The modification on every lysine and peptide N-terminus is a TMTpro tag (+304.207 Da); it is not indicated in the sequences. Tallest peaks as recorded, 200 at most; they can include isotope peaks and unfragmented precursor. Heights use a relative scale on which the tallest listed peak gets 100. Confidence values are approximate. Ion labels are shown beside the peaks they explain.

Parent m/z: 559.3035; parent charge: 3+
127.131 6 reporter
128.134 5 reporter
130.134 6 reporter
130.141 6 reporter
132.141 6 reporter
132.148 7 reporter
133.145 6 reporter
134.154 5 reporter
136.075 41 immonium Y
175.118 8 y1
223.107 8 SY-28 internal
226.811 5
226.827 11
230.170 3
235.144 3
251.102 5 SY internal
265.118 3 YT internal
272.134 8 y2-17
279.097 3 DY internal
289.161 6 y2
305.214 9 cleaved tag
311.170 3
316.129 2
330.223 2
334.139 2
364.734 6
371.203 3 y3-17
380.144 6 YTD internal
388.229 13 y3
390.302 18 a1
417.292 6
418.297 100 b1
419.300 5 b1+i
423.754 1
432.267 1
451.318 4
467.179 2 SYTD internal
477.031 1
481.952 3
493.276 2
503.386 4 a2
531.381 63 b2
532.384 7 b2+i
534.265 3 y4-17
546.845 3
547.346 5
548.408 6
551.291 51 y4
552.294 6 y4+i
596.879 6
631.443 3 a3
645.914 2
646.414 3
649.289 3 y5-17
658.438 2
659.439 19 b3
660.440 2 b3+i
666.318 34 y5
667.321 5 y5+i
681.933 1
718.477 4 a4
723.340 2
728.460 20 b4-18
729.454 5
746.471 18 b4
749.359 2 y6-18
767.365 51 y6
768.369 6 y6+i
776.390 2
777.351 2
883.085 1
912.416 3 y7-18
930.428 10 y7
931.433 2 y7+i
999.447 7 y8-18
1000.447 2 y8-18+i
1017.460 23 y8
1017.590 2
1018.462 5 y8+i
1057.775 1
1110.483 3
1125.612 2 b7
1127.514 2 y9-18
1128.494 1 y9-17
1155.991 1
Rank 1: IIQSYTDYVNR
ID confidence: 0.99
Mods: only the fixed ones
Chemical formula: C69[13C]7H119N17[15N]2O23
Calculated monoisotopic mass: 1674.8902 Da
Precursor error: -0.9 ppm
Intensity explained: 86%
Bond coverage: 10 of 10
Taxon: Bdellovibrio bacteriovorus
Precursor neutral mass: 1674.889 Da

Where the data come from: The material is from Bdellovibrio bacteriovorus HD100. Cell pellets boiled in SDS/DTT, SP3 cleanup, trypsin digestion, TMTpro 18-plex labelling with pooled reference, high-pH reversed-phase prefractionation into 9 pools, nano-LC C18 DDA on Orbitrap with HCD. Peptides were generated by digestion with trypsin. Spectra from Orbitrap Fusion Lumos.